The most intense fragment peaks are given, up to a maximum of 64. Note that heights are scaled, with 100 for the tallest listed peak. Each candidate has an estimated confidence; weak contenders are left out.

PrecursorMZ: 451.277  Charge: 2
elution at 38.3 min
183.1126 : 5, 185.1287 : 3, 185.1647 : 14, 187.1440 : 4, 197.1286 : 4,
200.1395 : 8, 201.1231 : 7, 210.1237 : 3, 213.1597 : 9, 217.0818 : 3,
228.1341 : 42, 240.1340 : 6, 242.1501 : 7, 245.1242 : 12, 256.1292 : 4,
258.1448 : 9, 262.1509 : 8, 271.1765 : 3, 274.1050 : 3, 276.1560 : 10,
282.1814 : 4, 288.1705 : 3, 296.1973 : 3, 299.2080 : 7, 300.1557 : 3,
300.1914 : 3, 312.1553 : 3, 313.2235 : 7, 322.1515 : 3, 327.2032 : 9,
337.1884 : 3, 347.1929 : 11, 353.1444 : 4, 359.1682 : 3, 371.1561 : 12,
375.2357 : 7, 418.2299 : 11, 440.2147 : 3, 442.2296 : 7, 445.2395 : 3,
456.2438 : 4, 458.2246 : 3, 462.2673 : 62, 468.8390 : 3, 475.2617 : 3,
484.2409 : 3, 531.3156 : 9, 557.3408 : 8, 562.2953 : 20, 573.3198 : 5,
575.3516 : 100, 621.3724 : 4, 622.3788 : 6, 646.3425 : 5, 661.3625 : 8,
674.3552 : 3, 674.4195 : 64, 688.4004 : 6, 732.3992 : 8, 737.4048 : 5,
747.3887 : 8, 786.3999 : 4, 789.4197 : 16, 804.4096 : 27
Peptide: GGIVLSISR, 99%
Mods: none
Molecular formula: C39H72N12O12
Calculated monoisotopic mass: 900.5393 Da
Bonds covered: 5 of 8
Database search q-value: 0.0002
Species: Chlorobaculum tepidum
Peak labels: y5 = 575.3516; y6 = 674.4195; y4 = 462.2673; b3 = 228.1341; int(IV-CO) = 185.1647; y2-NH3 = 245.1242; int(IV) = 213.1597; b4 = 327.2032; y2 = 262.1509; y5-H2O = 557.3408; a3 = 200.1395; int(LS) = 201.1231; a4 = 299.2080; y3 = 375.2357; int(LS-H2O) = 183.1126; int(VLS-H2O) = 282.1814; int(VLS) = 300.1914; b3-H2O = 210.1237; y4-NH3 = 445.2395

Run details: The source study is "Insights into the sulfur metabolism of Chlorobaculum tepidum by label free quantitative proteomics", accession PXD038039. The sample was obtained from Chlorobaculum tepidum TLS. Recorded for this sample: material: extracellular sulfur globules; time: 40 hours post incubation. The sample was digested using trypsin. Fragmentation method: HCD.